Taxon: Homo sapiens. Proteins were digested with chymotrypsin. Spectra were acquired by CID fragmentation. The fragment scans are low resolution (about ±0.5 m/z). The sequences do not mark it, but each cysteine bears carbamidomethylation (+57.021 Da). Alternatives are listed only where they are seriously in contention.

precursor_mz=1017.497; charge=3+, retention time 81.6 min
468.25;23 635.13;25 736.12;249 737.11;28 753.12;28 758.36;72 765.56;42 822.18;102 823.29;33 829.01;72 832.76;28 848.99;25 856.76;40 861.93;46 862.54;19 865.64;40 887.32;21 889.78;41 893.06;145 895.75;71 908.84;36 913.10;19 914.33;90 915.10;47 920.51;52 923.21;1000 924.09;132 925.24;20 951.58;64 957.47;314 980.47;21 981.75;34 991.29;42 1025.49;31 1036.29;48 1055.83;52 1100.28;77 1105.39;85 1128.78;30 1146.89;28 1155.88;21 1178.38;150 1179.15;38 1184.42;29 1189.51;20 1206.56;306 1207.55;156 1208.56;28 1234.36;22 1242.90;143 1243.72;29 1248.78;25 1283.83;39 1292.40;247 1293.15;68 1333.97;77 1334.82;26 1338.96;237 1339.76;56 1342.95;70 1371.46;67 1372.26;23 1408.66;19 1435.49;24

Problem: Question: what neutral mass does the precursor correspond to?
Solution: 3049.469 Da, calculated as (m/z − 1.00728) × 3.

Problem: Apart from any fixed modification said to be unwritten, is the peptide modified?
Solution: No reportable modification.

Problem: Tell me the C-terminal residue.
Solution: Y, tyrosine.

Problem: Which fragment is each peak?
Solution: 468.25 (y4+) | 822.18 (b14++) | 865.64 (b15++) | 893.06 (y24+++) | 923.21 (b16++) | 957.47 (b26+++) | 980.47 (y9+) | 1100.28 (b19++) | 1128.78 (b20++) | 1178.38 (b21++) | 1206.56 (y11+) | 1207.55 (y11+ isotope) | 1242.90 (b22++) | 1292.40 (b23++) | 1338.96 (y24++) | 1408.66 (y13+)

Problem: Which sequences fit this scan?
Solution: CVDPRHRQGPVNLLSDPEQGVEVTGQY [near certain, 99%]

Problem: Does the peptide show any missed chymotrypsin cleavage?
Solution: The chain stayed uncut after L13 and L14, which makes 2.

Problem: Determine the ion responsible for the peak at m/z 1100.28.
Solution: m/z 1100.28, ion b19++, the first 19 residues (CVDPRHRQGPVNLLSDPEQ), charge 2+.

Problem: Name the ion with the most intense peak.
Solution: m/z 923.21 corresponds to b16++, i.e. the first 16 residues (CVDPRHRQGPVNLLSD), charge 2+.

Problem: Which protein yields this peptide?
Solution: Inter-alpha-trypsin inhibitor heavy chain H4 (ITIH4, Q14624), residues 747 to 773.